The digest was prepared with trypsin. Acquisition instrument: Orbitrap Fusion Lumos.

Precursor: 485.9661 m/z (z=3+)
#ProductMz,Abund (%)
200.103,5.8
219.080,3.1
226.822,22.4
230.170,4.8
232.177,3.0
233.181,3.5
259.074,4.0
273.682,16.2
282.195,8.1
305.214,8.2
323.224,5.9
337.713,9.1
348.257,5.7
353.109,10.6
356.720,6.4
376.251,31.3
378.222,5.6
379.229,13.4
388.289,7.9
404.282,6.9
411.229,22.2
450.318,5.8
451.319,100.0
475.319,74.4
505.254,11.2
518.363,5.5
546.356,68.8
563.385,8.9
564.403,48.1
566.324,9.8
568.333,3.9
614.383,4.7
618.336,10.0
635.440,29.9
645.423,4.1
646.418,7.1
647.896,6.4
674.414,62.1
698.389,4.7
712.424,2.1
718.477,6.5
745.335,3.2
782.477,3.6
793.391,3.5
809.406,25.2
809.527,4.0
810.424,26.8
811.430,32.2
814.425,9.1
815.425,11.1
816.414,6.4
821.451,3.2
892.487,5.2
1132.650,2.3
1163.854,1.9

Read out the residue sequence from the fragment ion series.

The precursor ion (m/z 485.9661, charge 3+) has a neutral mass of 1454.876 Da.

The y ions, taken from the C-terminus, build up from water plus a proton (19.018):
y1 451.319: +432.301 = K(+304.21)
y2 564.403: +113.084 = L/I
y3 635.440: +71.037 = A
y4 782.477: +147.037 = M(+15.99)
Intact peptide (MH+) less the final y ion: 673.41 = an unread stretch

The b series goes from the N-terminus, and its starting value is a proton (1.007):
b1 376.251: +375.244 = A with the terminal +304.21
b2 475.319: +99.068 = V
b3 546.356: +71.037 = A
b4 674.414: +128.058 = Q
b5 821.451: +147.037 = M(+15.99)
b6 892.487: +71.036 = A
From the final b ion to the full peptide (MH+, water subtracted): 545.39 = possibly K(+304.21) + L/I

matched_peptide = (tmtpro)-AVAQM(ox)ALK(tmtpro); calculated_mass = 1454.878 Da. Telling L from I takes more than these masses.

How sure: 0.99
Peak annotations: 200.103 int AQ; 219.080 int M(ox)A; 305.214 whole tag; 348.257 a1; 376.251 b1; 451.319 y1; 475.319 b2; 518.363 a3; 546.356 b3; 564.403 y2; 635.440 y3; 646.418 a4; 674.414 b4; 718.477 y4-64; 782.477 y4; 821.451 b5; 892.487 b6